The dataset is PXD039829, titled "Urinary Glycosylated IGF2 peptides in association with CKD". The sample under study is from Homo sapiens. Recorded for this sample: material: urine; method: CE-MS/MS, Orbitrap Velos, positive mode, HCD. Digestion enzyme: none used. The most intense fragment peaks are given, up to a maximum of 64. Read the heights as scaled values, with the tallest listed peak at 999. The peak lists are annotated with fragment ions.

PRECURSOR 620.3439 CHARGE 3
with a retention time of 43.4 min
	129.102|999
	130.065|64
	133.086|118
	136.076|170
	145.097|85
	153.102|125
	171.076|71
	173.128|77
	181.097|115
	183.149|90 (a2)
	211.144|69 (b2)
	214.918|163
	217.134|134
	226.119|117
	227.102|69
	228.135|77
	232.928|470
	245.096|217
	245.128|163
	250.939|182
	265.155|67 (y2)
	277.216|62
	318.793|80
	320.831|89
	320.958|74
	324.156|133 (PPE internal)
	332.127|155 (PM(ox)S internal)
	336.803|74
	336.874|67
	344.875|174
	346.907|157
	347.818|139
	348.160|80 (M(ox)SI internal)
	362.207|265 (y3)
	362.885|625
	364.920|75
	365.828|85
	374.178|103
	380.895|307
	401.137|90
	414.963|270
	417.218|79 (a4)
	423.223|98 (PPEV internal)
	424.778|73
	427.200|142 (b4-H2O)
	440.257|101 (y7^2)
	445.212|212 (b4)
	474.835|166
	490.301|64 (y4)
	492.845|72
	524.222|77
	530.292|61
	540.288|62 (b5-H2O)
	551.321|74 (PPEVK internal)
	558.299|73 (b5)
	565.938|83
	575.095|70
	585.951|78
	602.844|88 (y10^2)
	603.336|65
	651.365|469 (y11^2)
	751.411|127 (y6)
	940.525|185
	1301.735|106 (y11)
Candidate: IPM(ox)SIPPEVKFNKPFV (0.99)
Modified residues: oxidation on M3 | Molecular formula: C89H139N19O22S | Calculated mass: 1858.0063 Da | Precursor mass error: +1.9 ppm | Matched intensity: 27% | Backbone bonds with an ion: 9 of 15 | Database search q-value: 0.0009 | Protein match: Alpha-1-antitrypsin (SERPINA1, P01009) | Protein's organism: Homo sapiens | Neutral mass: 1858.010 Da | Order taken from the database: I1-P2, M3-S4, P7-V9, F11-N12, F15-V16